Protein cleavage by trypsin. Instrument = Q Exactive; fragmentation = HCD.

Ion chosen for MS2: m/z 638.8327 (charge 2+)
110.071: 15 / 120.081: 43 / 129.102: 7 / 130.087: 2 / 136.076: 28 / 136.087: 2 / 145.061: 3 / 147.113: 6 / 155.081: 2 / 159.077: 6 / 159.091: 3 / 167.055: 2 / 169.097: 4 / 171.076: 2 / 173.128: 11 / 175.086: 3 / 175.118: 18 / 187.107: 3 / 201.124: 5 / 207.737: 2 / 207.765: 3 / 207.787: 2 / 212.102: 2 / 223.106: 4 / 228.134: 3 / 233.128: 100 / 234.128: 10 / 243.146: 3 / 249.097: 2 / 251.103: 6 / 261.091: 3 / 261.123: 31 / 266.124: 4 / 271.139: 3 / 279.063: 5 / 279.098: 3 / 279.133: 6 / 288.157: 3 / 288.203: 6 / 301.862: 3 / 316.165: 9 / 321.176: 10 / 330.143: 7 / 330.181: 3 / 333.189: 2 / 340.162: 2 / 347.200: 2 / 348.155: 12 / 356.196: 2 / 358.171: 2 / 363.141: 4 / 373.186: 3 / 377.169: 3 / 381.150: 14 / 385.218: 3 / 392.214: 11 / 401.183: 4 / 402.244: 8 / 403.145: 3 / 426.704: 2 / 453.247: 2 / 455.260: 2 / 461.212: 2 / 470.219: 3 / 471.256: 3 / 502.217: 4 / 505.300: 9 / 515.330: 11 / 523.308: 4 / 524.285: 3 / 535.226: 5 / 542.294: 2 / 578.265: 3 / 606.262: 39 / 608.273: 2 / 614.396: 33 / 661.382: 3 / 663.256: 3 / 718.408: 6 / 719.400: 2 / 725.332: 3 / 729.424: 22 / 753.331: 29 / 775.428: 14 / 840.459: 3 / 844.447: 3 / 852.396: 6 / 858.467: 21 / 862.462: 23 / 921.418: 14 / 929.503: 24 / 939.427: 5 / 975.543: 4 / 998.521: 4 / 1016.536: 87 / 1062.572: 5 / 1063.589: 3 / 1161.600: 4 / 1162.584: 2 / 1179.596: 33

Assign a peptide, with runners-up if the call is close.
1. PYSAEDVINLR, probability 0.99

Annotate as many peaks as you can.
136.076 -> imm. Y | 159.077 -> SA internal | 175.118 -> y1 | 223.106 -> YS-CO internal | 228.134 -> IN internal | 233.128 -> a2 | 251.103 -> YS internal | 261.123 -> b2 | 288.203 -> y2 | 330.143 -> b3-H2O | 348.155 -> b3 | 385.218 -> y3-NH3 | 401.183 -> b4-H2O | 402.244 -> y3 | 403.145 -> SAED internal | 515.330 -> y4 | 614.396 -> y5 | 663.256 -> b6 | 729.424 -> y6 | 840.459 -> y7-H2O | 858.467 -> y7 | 929.503 -> y8 | 998.521 -> y9-H2O | 1016.536 -> y9 | 1179.596 -> y10